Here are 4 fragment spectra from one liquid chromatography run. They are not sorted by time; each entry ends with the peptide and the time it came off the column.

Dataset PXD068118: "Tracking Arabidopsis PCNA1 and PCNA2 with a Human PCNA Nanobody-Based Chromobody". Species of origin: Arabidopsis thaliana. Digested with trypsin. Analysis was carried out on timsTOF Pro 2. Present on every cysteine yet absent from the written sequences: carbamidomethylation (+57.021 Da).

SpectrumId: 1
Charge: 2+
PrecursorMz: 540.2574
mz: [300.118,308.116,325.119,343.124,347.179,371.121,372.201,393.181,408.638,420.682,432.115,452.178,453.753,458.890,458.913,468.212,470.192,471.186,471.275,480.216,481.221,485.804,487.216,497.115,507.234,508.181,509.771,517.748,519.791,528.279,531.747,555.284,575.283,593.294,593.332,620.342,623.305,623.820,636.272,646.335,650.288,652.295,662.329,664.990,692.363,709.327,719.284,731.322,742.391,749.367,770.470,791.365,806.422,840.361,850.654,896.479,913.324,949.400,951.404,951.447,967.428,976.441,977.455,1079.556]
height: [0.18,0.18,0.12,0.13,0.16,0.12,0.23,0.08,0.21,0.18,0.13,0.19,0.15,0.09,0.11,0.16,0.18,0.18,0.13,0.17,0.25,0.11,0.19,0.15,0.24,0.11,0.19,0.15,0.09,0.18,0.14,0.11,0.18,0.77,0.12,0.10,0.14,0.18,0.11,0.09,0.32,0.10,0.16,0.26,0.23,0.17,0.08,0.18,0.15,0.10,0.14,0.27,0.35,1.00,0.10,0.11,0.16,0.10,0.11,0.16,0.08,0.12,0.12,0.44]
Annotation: b4-NH3 = 371.121; y3 = 393.181; b5-NH3 = 470.192; y4 = 480.216; b5 = 487.216; parent-NH3^2+ = 531.747; y5-H2O = 575.283; y5 = 593.294; y6 = 692.363; y7 = 806.422
Ranked matches:
- SGENVISDMK - 0.99
tR = 22.5 min

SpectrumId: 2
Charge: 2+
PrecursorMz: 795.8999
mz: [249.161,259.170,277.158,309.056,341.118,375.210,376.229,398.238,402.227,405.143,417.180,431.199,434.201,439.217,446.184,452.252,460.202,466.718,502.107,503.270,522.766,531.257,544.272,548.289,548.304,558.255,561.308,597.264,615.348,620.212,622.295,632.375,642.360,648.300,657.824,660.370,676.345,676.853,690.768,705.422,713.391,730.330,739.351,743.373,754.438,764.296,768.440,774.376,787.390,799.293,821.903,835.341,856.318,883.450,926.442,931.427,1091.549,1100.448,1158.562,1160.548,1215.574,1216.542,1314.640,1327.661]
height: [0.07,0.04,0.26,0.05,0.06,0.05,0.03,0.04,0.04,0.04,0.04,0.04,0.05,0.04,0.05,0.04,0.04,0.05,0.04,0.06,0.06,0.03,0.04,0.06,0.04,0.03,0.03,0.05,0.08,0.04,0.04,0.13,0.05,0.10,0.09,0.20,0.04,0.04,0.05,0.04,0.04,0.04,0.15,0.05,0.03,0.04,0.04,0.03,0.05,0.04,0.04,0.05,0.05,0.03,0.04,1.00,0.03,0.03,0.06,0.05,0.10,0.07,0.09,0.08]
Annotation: a2 = 249.161; b2 = 277.158; b3 = 376.229; y4-NH3 = 417.180; y4 = 434.201; y9^2+ = 522.766; a6 = 632.375; b6-H2O = 642.360; y6 = 648.300; y12^2+ = 657.824; b6 = 660.370; y13^2+ = 739.351; parent-NH3^2+ = 787.390; y8 = 931.427; y10 = 1158.562; y11 = 1215.574; y12 = 1314.640
Ranked matches:
- IYVGNLPWDVDSGR - 0.99
tR = 62.6 min

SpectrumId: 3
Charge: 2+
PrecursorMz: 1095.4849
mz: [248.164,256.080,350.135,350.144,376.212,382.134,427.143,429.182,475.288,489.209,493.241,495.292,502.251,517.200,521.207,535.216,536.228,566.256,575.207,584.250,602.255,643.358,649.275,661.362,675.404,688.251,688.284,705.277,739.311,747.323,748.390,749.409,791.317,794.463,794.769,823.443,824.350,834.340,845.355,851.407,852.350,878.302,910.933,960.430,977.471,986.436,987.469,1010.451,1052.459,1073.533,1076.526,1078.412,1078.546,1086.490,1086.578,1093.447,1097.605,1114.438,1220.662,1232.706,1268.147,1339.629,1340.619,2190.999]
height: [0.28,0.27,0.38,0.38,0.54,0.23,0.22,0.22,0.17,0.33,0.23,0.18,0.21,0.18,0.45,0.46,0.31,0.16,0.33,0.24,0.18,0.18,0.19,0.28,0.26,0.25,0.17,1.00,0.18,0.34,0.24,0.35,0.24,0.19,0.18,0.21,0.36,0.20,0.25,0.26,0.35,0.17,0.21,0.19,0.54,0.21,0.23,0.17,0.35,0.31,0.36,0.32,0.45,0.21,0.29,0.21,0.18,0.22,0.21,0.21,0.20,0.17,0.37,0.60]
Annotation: y2 = 248.164; internal-SFD = 350.135; y3 = 376.212; y4 = 475.288; y5-H2O = 643.358; y5 = 661.362; b7-NH3 = 688.251; b7 = 705.277; y6 = 748.390; a8 = 824.350; b8-H2O = 834.340; b8 = 852.350; y8-NH3 = 960.430; y8 = 977.471; y17-H2O^2+ = 986.436; y9 = 1076.526; parent-H2O^2+ = 1086.490; b10 = 1114.438
Ranked matches:
- (ac)-ASFDGQGFMMVDNSWVQTK - 0.99
tR = 73.7 min

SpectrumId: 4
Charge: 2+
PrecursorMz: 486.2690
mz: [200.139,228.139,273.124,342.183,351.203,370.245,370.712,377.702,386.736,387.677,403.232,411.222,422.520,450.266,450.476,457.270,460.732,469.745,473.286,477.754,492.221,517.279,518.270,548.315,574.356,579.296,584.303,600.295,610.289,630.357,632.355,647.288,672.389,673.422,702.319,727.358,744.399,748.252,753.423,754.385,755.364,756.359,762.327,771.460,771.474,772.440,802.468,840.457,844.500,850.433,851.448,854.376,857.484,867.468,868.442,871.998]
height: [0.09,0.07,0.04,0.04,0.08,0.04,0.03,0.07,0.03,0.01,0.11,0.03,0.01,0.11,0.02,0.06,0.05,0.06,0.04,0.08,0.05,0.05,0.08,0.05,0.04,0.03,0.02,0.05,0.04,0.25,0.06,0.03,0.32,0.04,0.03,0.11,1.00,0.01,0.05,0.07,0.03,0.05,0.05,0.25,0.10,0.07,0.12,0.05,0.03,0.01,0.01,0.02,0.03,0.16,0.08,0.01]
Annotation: a2 = 200.139; y2-NH3 = 273.124; b3 = 342.183; y3 = 403.232; parent-NH3^2+ = 477.754; y4 = 517.279; y5 = 630.357; y6 = 744.399; y7-NH3 = 840.457; y7 = 857.484
Ranked matches:
- NLNLNLDR - 0.99
tR = 33.6 min